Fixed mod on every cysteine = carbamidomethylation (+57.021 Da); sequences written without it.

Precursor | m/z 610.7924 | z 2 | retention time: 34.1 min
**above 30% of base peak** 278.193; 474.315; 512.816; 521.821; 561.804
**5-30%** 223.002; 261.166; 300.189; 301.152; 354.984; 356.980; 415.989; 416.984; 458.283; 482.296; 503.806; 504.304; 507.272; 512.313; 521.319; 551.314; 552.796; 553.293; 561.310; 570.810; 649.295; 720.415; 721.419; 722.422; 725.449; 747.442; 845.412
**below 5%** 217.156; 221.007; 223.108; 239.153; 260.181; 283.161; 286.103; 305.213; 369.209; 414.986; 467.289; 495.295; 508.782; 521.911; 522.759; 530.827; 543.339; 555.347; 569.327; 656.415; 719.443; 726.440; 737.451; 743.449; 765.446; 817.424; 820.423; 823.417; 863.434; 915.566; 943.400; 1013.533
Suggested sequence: HR(+6.02)S(+79.97)LS(+79.97)PVPR(+6.02) (prob. 0.99)
Molecular formula: C33[13C]12H79N17O18P2; Calculated mass: 1219.5667 Da; Precursor mass error: +2.9 ppm; Bond coverage: 3 of 8; Organism: Homo sapiens; Neutral mass: 1219.570 Da
What each peak is:
y(2)-H2O 260.181
y(2)-NH3 261.166
y(2) 278.193
b(2)-NH3 283.161
b(2) 300.189
b(3)-H3PO4 369.209
y(4) 474.315
b(4)-H3PO4 482.296
y(5)-H3PO4 543.339
precursor-H3PO4 2+ 561.804
b(5)-H3PO4 649.295
y(6)-H3PO4 656.415
y(7)-H3PO4 823.417
b(7)-H3PO4 845.412
b(7) 943.400

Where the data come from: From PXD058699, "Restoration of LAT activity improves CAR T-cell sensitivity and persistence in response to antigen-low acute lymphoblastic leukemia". Sampled organism(s): Homo sapiens. Sample conditions: strain: Jurkat (CD22BBz CAR clone) co-incubated with NALM6; material: cells; time: 15 min co-incubation; extract: phosphopeptides (TiO2 and Fe-NTA enrichment); fraction: high pH fraction 11. Cleaved with trypsin. Fragment spectra were generated by HCD and measured on Q Exactive HF-X.